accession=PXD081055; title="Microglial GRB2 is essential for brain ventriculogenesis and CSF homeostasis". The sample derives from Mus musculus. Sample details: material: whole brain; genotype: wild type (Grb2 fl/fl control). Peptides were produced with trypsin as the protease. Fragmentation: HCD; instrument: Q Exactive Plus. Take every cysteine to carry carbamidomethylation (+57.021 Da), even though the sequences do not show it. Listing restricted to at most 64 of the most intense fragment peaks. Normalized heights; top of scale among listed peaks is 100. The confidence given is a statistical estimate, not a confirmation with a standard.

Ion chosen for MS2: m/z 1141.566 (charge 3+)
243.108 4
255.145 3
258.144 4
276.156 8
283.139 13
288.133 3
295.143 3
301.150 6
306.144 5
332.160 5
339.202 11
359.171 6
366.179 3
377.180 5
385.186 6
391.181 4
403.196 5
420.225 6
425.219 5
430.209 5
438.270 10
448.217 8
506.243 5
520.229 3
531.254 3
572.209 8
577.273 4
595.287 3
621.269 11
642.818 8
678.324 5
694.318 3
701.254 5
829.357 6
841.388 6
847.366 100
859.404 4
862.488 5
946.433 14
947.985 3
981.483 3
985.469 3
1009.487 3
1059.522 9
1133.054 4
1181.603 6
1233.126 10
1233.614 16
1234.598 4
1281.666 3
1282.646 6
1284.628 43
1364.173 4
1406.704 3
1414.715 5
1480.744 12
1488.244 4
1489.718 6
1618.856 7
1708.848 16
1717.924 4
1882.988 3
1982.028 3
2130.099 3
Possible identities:
- AASAFFTYVSLNQEGKPMPVPQLVPETEDEK: confident
Modified residues: none
Chemical formula: C154H236N36O50S
Calculated monoisotopic mass: 3421.6752 Da
Bond coverage: 17 of 30
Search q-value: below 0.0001
Fragment ions:
m/z 243.11: internal NQ
m/z 258.14: y2-H2O
m/z 276.16: y2
m/z 283.14: b4-H2O
m/z 288.13: internal SAF-H2O
m/z 295.14: internal FF
m/z 301.15: b4
m/z 306.14: internal SAF
m/z 339.20: internal PQL
m/z 366.18: internal AFF
m/z 377.18: internal ASAF
m/z 391.18: y3
m/z 420.23: a5
m/z 425.22: internal PMPV
m/z 430.21: b5-H2O
m/z 438.27: internal VPQL
m/z 448.22: b5
m/z 520.23: y4
m/z 577.27: b6-H2O
m/z 595.29: b6
m/z 621.27: y5
m/z 642.82: y11(2+)
m/z 678.32: b7-H2O
m/z 829.36: y7-H2O
m/z 841.39: b8-H2O
m/z 847.37: y7
m/z 859.40: b8
m/z 946.43: y8
m/z 1059.52: y9
m/z 1133.05: y20(2+)
m/z 1233.13: y22(2+)
m/z 1282.65: y23(2+)
m/z 1284.63: y11
m/z 1364.17: y24(2+)
m/z 1414.72: y25(2+)
m/z 1480.74: y13
m/z 1488.24: y26(2+)
m/z 1708.85: y15